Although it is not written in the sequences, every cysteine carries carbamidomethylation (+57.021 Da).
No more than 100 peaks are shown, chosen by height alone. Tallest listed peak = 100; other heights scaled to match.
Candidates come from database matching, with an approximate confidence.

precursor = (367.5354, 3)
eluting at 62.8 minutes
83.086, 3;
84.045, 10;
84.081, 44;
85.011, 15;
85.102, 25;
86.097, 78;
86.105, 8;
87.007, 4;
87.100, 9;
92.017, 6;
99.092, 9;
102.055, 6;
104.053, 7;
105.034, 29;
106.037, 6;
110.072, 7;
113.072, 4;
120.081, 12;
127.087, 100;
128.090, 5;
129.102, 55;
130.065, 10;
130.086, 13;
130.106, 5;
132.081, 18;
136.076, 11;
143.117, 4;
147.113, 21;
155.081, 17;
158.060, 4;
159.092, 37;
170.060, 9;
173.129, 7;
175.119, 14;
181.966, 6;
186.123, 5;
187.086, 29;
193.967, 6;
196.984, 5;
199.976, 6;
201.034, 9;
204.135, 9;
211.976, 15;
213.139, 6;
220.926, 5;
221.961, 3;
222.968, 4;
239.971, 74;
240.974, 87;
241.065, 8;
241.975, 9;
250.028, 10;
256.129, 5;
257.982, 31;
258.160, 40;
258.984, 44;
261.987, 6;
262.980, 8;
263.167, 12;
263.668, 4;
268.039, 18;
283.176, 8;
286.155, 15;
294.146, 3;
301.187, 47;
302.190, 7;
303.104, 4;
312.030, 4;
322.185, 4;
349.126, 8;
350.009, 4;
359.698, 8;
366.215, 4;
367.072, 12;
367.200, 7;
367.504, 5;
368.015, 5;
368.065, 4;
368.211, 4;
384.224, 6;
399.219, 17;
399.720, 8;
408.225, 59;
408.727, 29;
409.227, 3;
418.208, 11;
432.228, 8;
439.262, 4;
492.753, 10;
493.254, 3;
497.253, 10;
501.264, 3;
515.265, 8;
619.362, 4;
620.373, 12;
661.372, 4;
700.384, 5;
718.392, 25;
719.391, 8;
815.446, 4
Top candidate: VWPGTKMPGK [0.99]
Modified residues: none | Molecular formula: C51H81N13O12S | Calculated monoisotopic mass: 1099.5848 Da | Precursor error: -0.4 ppm | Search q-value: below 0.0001
Fragment matches: y8(2+) (408.225), y1-H2O (129.102), y3 (301.187), immonium K-NH3 (84.081), a2 (258.160), immonium W (159.092), y8(2+) M+1 (408.727), y7 (718.392), y1 (147.113), y8-H2O(2+) (399.219), b2 (286.155), y1-NH3 (130.086), y9-NH3(2+) (492.753), y2 (204.135), y7(2+) (359.698), y3-H2O (283.176), y7 M+1 (719.391), y8-H2O(2+) M+1 (399.720), y4 (432.228), internal PGTKM (515.265), y3 M+1 (302.190), immonium M (104.053), internal PGTK (384.224), internal PGT (256.129), y7-H2O (700.384), y2-H2O (186.123), y1-H2O M+1 (130.106), y8 (815.446), y6-H2O(2+) (322.185), y6 (661.372), y9-NH3(2+) M+1 (493.254), y9(2+) (501.264), y8(2+) M+2 (409.227)

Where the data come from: Species listed for the study: Homo sapiens and Mus musculus. The protease here was trypsin. Tandem mass spectra were obtained on Q Exactive.